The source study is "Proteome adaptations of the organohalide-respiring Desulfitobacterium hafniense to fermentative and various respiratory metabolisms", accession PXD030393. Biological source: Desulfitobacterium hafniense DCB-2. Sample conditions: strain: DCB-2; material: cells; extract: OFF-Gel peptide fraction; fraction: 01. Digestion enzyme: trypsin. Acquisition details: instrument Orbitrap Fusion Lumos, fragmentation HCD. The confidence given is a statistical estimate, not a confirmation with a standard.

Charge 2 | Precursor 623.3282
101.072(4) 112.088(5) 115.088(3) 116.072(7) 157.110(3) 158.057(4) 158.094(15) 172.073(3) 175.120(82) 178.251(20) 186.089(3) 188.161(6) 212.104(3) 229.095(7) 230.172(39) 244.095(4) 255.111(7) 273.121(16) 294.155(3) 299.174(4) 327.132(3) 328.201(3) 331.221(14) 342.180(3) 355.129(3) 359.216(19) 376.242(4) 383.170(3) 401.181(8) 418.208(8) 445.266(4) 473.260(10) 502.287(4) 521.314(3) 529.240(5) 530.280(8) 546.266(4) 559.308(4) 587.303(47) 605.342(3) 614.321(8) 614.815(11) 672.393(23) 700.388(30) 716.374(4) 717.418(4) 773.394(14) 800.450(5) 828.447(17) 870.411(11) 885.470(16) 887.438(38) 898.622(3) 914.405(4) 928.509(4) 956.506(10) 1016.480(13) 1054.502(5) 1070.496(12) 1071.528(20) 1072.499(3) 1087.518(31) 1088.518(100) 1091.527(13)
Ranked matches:
- [+229.1629]-ENGGLQGADR, near certain
PTMs: a TMT 6/10/11-plex tag on the N-terminus; Molecular formula: C47[13C]4H85N16[15N]O19; Monoisotopic mass: 1244.6312 Da; Error: +8.5 ppm; Matched intensity: 68%; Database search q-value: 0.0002; Taxon: Desulfitobacterium hafniense; Neutral mass: 1244.642 Da
Ion assignments: 175.120 [y1]; 418.208 [y4]; 546.266 [y5]; 716.374 [y7]; 773.394 [y8]; 887.438 [y9]; 359.216 [b1]; 473.260 [b2]; 530.280 [b3]; 587.303 [b4]; 700.388 [b5]; 828.447 [b6]; 885.470 [b7]; 956.506 [b8]; 1071.528 [b9]; 157.110 [y1-H2O]; 158.094 [y1-NH3]; 273.121 [y2-NH3]; 401.181 [y4-NH3]; 529.240 [y5-NH3]; 870.411 [y9-NH3]; 1054.502 [b9-NH3]; 331.221 [a1]; 445.266 [a2]; 502.287 [a3]; 559.308 [a4]; 672.393 [a5]; 800.450 [a6]; 928.509 [a8]; 614.321 [precursor-H2O++]; 614.815 [precursor-NH3++]; 172.073 [internal NG]; 186.089 [internal QG]; 229.095 [internal NGG]; 244.095 [internal GAD]; 299.174 [internal GLQ]; 342.180 [internal NGGL]; 101.072 [imm. Q]; 112.088 [imm. R-NH3]; 230.172 [tag ion]